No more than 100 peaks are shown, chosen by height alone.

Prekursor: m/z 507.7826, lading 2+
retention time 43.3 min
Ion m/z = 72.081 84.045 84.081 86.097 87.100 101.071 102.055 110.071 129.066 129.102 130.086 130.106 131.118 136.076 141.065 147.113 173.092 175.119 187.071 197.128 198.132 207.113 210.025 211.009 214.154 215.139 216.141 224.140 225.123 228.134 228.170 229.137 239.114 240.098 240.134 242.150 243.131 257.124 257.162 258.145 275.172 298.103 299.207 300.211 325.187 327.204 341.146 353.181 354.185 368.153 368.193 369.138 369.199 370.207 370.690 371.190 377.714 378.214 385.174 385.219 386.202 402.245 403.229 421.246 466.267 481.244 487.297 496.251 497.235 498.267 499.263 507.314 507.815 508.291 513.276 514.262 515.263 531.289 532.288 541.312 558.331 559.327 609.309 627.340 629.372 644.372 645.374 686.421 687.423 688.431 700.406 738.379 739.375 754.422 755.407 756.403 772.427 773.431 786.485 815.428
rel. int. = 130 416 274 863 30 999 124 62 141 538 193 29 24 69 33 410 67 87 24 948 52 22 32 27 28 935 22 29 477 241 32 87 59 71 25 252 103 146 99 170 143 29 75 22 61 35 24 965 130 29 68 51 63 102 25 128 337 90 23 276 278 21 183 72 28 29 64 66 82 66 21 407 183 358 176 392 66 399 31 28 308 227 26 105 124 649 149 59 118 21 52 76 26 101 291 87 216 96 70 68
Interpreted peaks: Imm-E-H2O 84.05, Imm-K-NH3 84.08, Imm-L/I 86.10, Imm-L/I isotope 87.10, Imm-Q 101.07, a1 102.06, y1-H2O 129.10, y1-NH3 130.09, y1-H2O isotope 130.11, y1 147.11, internal-LQ-CO 214.15, a2 215.14, a2 isotope 216.14, b2-H2O 225.12, internal-LQ 242.15, b2 243.13, internal-QQ 257.12, y2-H2O 257.16, y2-NH3 258.15, y2 275.17, b3-H2O 353.18, b3-H2O isotope 354.19, internal-QLQ 370.21, b3 371.19, y3-H2O 385.22, y3-NH3 386.20, y3 403.23, b4-H2O 466.27, internal-QLQQ 498.27, precursor-NH3^2+ 499.26, y4-H2O 513.28, y4-NH3 514.26, y4-NH3 isotope 515.26, y4 531.29, y4 isotope 532.29, y5-NH3 627.34, y5 644.37, y5 isotope 645.37, y6-NH3 755.41, y6-NH3 isotope 756.40, y6 772.43, y6 isotope 773.43
Top hit: ELQLQQQK, confident, 99%
Molecular formula: C43H75N13O15 | Error: +0.1 ppm | Share of listed intensity explained: 66% | Bond coverage: 6 of 7 | Protein: Aluminum tubes, isoform G (alt, Q960Y8) | Location: 686-693 | Species: Drosophila melanogaster | Order not shown by the fragments: E1-L2

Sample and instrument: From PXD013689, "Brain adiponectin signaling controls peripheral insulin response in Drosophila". The sample was taken from Drosophila melanogaster. For digestion, trypsin was used. What were the spectra measured on? Q Exactive.